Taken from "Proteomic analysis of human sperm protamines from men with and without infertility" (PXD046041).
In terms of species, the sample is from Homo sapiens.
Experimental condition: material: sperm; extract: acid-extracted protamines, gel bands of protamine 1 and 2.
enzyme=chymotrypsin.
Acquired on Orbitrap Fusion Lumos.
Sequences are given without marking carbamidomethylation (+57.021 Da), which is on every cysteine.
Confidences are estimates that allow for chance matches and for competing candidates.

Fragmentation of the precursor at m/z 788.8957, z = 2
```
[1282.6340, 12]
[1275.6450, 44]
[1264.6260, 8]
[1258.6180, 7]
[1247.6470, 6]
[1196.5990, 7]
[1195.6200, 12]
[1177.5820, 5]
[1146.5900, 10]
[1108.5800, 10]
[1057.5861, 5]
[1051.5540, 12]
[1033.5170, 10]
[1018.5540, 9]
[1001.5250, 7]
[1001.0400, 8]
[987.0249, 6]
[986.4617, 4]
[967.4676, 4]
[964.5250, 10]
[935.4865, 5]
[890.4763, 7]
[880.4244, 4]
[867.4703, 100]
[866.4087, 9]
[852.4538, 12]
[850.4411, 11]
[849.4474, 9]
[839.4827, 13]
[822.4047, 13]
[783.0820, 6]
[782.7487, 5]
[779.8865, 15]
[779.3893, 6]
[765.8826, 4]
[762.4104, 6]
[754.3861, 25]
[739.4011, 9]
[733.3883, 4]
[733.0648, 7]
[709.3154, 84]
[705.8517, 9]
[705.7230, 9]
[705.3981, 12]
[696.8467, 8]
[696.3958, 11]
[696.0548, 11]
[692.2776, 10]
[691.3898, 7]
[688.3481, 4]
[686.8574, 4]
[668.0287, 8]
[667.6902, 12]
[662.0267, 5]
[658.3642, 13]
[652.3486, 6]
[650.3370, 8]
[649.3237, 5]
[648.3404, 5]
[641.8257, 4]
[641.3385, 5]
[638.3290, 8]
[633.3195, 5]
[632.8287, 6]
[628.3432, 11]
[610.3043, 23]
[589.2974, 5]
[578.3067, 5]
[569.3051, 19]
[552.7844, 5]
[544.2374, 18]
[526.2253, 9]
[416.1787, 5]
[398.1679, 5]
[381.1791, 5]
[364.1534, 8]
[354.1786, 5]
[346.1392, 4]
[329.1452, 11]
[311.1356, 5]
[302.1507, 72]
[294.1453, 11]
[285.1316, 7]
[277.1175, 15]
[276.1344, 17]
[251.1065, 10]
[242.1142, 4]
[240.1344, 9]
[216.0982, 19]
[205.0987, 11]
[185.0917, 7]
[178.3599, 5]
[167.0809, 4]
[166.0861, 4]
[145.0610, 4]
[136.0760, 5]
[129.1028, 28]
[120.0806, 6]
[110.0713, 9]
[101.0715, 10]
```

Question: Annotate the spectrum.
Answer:
m/z 302.1507: y(2)
m/z 1275.6450: b(11)
m/z 610.3043: y(10)-H2O^2+
m/z 779.8865: precursor-H2O^2+
m/z 205.0987: y(1)
m/z 101.0715: Q immonium
m/z 1146.5900: b(10)
m/z 1018.5540: b(9)
m/z 110.0713: H immonium
m/z 638.3290: b(11)^2+
m/z 890.4763: b(8)
m/z 691.3898: b(6)
m/z 1258.6180: b(11)-NH3
m/z 1001.5250: b(9)-NH3
m/z 1247.6470: a(11)
m/z 578.3067: b(5)
m/z 686.8574: b(12)^2+

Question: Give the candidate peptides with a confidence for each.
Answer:
1) KNPTHLAQQQEPW, probability 0.99

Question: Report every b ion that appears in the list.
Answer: b5, b6, b8, b9, b10, b11 and b12.

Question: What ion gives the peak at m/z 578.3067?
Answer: That's b(5) at m/z 578.3067, in other words the first 5 residues (KNPTH), charge 1+.